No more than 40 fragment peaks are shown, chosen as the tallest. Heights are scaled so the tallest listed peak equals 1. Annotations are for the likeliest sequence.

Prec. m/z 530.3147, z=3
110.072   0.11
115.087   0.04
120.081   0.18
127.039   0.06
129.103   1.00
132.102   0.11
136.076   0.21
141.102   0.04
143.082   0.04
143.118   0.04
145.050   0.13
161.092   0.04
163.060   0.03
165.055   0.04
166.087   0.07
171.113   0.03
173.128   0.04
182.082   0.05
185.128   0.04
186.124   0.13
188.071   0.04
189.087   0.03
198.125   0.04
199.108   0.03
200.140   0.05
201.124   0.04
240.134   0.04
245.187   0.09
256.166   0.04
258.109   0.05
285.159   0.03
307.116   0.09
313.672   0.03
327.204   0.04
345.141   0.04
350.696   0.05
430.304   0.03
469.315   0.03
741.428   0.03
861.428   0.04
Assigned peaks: 132.102 [y1+]; 245.187 [y2+]; 198.125 [b2-H2O+]; 861.428 [b9+]; 199.108 [b2-NH3+]; 430.304 [y4+]
Candidate: KSTSSIEGAKAVGKLL
Probability correct: 90%
Modifications: none
Formula: C69H125N19O23
Theoretical neutral mass: 1587.9196 Da
Precursor mass error: +1.7 ppm
Share of listed intensity explained: 10%
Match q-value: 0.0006
From protein: Large ribosomal subunit protein uL18 (rplR, A0A0K2G9N2)
Residues: 67-82

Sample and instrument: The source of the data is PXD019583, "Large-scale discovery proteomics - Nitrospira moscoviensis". The specimen is from Nitrospira moscoviensis. Experimental condition: strain: M-1; genome: NZ_CP011801.1; material: cells; medium: NOB mineral salts medium with nitrite; setting: membrane bioreactor, steady state; extract: membrane protein fraction (DDM solubilised). Peptides were produced with chymotrypsin as the protease. Acquisition was done on Q Exactive.